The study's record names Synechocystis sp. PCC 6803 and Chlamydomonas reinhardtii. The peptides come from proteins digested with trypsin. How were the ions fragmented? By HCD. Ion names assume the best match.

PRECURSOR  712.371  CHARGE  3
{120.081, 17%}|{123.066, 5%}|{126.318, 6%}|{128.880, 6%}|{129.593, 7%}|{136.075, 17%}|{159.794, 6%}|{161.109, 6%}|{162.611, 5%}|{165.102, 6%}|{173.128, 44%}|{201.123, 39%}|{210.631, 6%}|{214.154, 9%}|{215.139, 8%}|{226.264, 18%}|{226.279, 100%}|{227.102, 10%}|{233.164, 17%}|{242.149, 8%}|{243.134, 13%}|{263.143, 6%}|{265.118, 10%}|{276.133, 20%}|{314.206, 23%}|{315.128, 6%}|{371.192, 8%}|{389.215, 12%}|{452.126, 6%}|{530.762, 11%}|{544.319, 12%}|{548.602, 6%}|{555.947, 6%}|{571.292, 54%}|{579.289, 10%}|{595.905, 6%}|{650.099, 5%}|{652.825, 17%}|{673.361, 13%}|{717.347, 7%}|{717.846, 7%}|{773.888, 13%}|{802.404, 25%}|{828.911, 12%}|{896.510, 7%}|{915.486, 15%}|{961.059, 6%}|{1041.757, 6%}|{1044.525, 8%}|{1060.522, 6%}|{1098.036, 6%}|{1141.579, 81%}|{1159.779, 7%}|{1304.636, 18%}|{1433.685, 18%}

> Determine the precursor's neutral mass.
The m/z less the proton mass (1.00728), all multiplied by 3, is 2134.091 Da.

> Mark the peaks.
544.319 = y5; 673.361 = y6 +E; 802.404 = y7 +E; 915.486 = y8 +I; 1044.525 = y9 +E; 1141.579 = y10 +P; 571.292 = y10++; 1304.636 = y11 +Y; 652.825 = y11++; 1433.685 = y12 +E; 717.347 = y12++; 773.888 = y13++ +I; 201.123 = b2 +SL; 314.206 = b3 +L; 828.911 = y14-H2O++; 173.128 = a2; 214.154 = int. QI-CO; 215.139 = int. IE-CO; 227.102 = int. PE; 242.149 = int. QI; 243.134 = int. IE; 276.133 = int. FQ; 371.192 = int. QIE; 389.215 = int. LFQ; 120.081 = immonium F; 136.075 = immonium Y; 717.846 = y12++ 13C

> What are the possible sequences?
SLLFQIEYPEIEEGSKPR, probability 99%

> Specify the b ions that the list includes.
b2 and b3.

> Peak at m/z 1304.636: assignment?
m/z 1304.636 corresponds to y11, i.e. the last 11 residues (YPEIEEGSKPR), charge 1+.

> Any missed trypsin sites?
Zero.

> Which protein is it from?
SPL2m (SPL2m, D5LB15, Chlamydomonas reinhardtii), residues 132 to 149; it is shared, with other genes numbering 2.